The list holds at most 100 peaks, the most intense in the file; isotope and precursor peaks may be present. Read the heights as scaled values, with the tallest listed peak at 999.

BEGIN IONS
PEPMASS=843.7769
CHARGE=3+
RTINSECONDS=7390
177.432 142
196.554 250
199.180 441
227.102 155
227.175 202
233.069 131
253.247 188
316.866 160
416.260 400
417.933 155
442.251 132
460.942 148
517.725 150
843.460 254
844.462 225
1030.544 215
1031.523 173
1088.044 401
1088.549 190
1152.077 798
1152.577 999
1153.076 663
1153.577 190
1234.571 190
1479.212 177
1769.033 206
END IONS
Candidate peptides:
#1 ILGADTSADLEETGRVLSIGDGIAR 0.60
Observed mass: 2528.309 Da
Peak assignments:
199.180 → a2
227.175 → b2
416.260 → y4
442.251 → y9-H2O^2+
1030.544 → y20^2+
1088.044 → y21^2+
1088.549 → y21^2+ isotope
1152.077 → y23^2+
1152.577 → y23^2+ isotope
1153.076 → y23^2+ 2nd isotope
1153.577 → y23^2+ 3rd isotope

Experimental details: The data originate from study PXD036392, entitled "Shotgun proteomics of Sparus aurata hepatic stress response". The origin of the sample is Sparus aurata. Conditions of this sample: material: liver; trial: overcrowding; time: 54 days. The sample was digested using trypsin. For these measurements the instrument was Q Exactive.